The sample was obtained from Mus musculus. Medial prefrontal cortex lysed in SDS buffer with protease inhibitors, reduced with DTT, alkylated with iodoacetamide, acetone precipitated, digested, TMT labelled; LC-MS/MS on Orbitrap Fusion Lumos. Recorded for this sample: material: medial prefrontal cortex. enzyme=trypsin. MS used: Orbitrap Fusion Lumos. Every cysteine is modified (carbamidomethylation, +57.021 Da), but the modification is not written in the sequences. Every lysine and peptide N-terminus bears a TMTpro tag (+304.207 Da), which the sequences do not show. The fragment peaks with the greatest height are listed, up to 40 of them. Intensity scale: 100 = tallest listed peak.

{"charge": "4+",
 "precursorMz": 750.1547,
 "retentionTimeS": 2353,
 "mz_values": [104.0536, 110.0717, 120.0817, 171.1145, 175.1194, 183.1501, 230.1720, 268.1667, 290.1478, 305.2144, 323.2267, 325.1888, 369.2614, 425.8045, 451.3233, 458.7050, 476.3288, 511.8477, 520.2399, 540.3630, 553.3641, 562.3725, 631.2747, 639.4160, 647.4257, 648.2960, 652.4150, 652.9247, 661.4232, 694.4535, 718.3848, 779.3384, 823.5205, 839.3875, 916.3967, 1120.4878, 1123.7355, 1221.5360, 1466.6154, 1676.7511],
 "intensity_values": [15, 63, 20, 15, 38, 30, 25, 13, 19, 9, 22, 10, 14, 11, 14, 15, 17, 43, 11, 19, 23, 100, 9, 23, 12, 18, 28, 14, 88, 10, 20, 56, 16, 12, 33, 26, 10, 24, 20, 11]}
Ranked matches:
#1 KLTATPTPLGGMTGFHMQTEDR - 99%
Modifications: only the fixed ones | Calculated mass: 2996.5709 Da | Mass error: +6.3 ppm | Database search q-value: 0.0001 | Source protein: Splicing factor 3B subunit 1 (Sf3b1, Q99NB9) | Organism: Mus musculus | Observed mass: 2996.590 Da
Fragment assignments: 175.1194 -> y1 +R, 290.1478 -> y2 +D, 520.2399 -> y4 +TE, 648.2960 -> y5 +Q, 779.3384 -> y6 +M, 916.3967 -> y7 +H, 458.7050 -> y7++, 1120.4878 -> y9 +GF, 1221.5360 -> y10 +T, 1466.6154 -> y13 +GGM, 1676.7511 -> y15 +PL, 369.2614 -> b1++ +K, 425.8045 -> b2++ +L, 476.3288 -> b3++ +T, 511.8477 -> b4++ +A, 1123.7355 -> b5 +T, 562.3725 -> b5++, 661.4232 -> b7++ +PT, 823.5205 -> b11++, 631.2747 -> y5-NH3, 553.3641 -> b5-H2O++, 652.4150 -> b7-H2O++, 171.1145 -> int LG, 268.1667 -> int PLG, 325.1888 -> int PLGG, 104.0536 -> Imm-M, 110.0717 -> Imm-H, 120.0817 -> Imm-F, 305.2144 -> cleaved tag